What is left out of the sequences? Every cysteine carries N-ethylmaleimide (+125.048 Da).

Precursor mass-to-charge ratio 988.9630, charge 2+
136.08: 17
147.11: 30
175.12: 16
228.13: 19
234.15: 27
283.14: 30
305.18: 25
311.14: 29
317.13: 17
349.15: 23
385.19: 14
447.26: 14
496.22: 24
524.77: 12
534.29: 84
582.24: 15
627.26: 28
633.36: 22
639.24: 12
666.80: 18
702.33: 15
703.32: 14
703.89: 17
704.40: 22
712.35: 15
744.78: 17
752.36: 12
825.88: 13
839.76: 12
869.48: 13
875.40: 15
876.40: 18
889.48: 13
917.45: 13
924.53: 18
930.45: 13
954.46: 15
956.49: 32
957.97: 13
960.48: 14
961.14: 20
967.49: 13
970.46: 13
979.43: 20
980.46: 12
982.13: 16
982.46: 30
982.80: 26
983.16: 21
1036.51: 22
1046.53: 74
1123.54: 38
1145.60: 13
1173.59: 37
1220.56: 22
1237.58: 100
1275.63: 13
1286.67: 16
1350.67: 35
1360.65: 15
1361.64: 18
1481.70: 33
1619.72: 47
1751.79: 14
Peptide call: FYGQMINSM(ox)NAAVSAAASK (confident)
Mods: oxidation on M9
Formula: C84H133N23O28S2
Calculated mass: 1975.9132 Da
Intensity explained: 51%
Bond coverage: 14 of 18
Protein: Secretory 16, isoform I (Sec16, X2JEM2)
Location: 964-982
Stretches of unproven order: F1-Y2, G3-Q4, N10-A11
Fragment assignments: y13 1237.58 | y6 534.29 | y12 1123.54 | y13-CH4SO 1173.59 | y14 1350.67 | y15 1481.70 | y1 147.11 | a2 283.14 | b2 311.14 | b5 627.26 | y2 234.15 | y3 305.18 | b4 496.22 | int YGQ 349.15 | y11 1036.51 | y8 704.40 | y7 633.36 | y13-NH3 1220.56 | int IN 228.13 | int GQM 317.13 | imm. Y 136.08 | y14-CH4SO 1286.67 | y5 447.26 | y10 889.48 | precursor-NH3++ 980.46

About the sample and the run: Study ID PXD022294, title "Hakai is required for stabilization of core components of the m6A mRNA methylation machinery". Organism of origin: Drosophila melanogaster. The sample: strain: S2R+; material: cells; genotype: control knockdown (lacZ dsRNA). The protease used was trypsin. Instrument: Q Exactive Plus (fragmentation by HCD).